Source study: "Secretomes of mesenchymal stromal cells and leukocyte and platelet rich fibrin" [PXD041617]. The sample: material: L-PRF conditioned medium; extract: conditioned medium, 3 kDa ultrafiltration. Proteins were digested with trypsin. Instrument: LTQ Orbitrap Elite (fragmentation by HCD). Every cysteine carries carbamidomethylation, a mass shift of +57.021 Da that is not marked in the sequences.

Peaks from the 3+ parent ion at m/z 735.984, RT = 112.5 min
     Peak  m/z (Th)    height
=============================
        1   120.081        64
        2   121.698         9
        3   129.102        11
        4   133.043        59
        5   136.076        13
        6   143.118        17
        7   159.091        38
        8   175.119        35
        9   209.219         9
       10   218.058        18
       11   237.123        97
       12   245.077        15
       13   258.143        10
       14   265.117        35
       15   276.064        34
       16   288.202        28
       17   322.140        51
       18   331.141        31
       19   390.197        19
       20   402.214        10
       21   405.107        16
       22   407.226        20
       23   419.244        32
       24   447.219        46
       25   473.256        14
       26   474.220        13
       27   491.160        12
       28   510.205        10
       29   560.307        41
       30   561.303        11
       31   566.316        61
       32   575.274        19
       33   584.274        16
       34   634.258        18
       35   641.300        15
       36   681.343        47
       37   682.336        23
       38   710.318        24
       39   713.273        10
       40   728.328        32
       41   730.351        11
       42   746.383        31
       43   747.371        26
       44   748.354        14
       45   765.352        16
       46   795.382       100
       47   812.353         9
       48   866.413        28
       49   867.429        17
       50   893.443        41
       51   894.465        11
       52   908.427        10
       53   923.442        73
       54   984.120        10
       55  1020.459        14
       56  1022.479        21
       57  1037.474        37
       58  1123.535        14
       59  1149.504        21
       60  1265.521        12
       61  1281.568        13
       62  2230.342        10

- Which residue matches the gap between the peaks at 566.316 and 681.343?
  It works out to 115.027, which fits aspartate (D) (residue mass 115.027).

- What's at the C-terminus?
  That is arginine (R).

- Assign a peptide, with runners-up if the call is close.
  TYGLCGICDENGANDFMLR (very high)

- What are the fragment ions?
  Imm-F = 120.081; Imm-C(cam) = 133.043; Imm-Y = 136.076; y1 = 175.119; internal-CG = 218.058; a2 = 237.123; internal-DE = 245.077; b2 = 265.117; internal-CD = 276.064; y2 = 288.202; b3 = 322.140; internal-GLC = 331.141; y3-NH3 = 402.214; internal-CDE = 405.107; y3 = 419.244; y4 = 566.316; b6-H2O = 634.258; y5 = 681.343; b7 = 765.352; y6 = 795.382; y7 = 866.413; y8 = 923.442; y9-NH3 = 1020.459; y9 = 1037.474; y10-NH3 = 1149.504; y11 = 1281.568

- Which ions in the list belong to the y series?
  y1, y2, y3, y4, y5, y6, y7, y8, y9 and y11.

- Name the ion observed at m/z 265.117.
  The peak at m/z 265.117 belongs to b2, i.e. the first 2 residues (TY), charge 1+.